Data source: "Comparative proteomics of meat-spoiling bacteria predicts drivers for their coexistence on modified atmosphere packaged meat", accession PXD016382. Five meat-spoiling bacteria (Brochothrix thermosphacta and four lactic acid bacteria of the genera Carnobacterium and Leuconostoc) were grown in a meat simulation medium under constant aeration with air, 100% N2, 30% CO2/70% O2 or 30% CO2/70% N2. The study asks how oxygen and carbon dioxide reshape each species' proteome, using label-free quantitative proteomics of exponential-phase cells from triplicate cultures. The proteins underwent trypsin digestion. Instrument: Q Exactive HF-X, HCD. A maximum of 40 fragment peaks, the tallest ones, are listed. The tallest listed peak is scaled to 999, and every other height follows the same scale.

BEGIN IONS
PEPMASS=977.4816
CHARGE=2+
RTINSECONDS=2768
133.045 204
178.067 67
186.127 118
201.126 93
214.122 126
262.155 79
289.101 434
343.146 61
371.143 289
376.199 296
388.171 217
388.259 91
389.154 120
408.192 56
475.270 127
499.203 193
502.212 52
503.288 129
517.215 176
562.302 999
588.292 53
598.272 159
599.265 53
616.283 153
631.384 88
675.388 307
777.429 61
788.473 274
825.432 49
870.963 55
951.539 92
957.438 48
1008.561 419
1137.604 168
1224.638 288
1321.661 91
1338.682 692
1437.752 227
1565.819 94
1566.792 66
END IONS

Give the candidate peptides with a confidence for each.
EVC[Carbamidomethyl]QVNSEGYLISVNSR
Match probability: 0.99

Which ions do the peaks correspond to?
562.302 (y5), 1338.682 (y12), 289.101 (internal C[Carbamidomethyl]Q), 1008.561 (y9), 675.388 (y6), 376.199 (y3), 371.143 (b3-H2O), 1224.638 (y11), 788.473 (y7), 1437.752 (y13), 388.171 (internal VC[Carbamidomethyl]Q), 133.045 (immonium C(cam)), 499.203 (b4-H2O), 517.215 (b4), 1137.604 (y10), 598.272 (b5-H2O), 616.283 (b5), 475.270 (y4), 214.122 (internal VN), 389.154 (b3), 186.127 (internal VN-CO), 1565.819 (y14), 201.126 (a2), 951.539 (y8), 1321.661 (y12-NH3), 262.155 (y2), 588.292 (a5), 502.212 (internal C[Carbamidomethyl]QVN)

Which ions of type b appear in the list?
b3, b4 and b5.

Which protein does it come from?
Uncharacterized protein (CKN69_13100, A0A7Z8CWV6, Carnobacterium divergens), residues 31 to 47.